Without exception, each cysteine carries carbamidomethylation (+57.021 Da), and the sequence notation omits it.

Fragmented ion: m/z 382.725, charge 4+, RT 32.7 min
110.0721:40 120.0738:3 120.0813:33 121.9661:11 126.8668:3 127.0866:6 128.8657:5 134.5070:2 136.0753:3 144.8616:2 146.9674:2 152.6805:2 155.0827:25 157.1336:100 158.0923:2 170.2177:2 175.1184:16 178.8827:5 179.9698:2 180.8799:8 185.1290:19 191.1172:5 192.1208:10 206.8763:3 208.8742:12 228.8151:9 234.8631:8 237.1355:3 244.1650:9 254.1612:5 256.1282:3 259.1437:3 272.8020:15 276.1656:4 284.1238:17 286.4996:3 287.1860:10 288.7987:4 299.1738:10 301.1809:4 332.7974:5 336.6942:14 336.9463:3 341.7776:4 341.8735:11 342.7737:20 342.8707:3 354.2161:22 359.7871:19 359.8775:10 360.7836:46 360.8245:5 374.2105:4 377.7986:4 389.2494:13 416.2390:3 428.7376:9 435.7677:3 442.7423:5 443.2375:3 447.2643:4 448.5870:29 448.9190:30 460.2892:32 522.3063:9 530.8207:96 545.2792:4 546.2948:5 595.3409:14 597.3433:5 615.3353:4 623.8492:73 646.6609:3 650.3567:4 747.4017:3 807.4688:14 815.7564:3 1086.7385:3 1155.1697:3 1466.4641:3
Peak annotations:
y1 +R	175.12
y2 +T	276.17
y3 +L	389.25
y4 +A	460.29
y5 +H	597.34
y5++	299.17
y9++	530.82
y9+++	354.22
y10++ +E	595.34
y11++ +G	623.85
y11+++	416.24
y12+++ +P	448.59
y12++++	336.69
b2 +AL	185.13
y1-NH3	158.09
y2-NH3	259.14
y9-NH3++	522.31
y11-NH3++	615.34
a2	157.13
int(PG-CO)	127.09
int(PG)	155.08
int(PR)	254.16
int(PGE)	284.12
H immonium	110.07
y12++++ isotope	336.95
y12+++ isotope	448.92
Proposed peptide: ALPGEPRPLHALTR
Confidence: 99%
Other contenders: none found
Modifications: none; Elemental formula: C68H114N22O18; Calculated monoisotopic mass: 1526.8681 Da; Explained intensity: 61%; Cleavages seen: 9 of 13; Protein's organism: Rattus norvegicus; Stretches of unproven order: A1-L2, P6-L9

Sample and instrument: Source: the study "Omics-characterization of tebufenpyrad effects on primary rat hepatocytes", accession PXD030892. Species of origin: Rattus norvegicus. Cells lysed in IP lysis buffer; media proteins acetone-precipitated; urea denaturation, TCEP reduction, iodoacetamide alkylation, trypsin digestion, C18 tip desalting; LC-MS/MS on Q Exactive. The proteins were cleaved with trypsin. These spectra were measured on Q Exactive.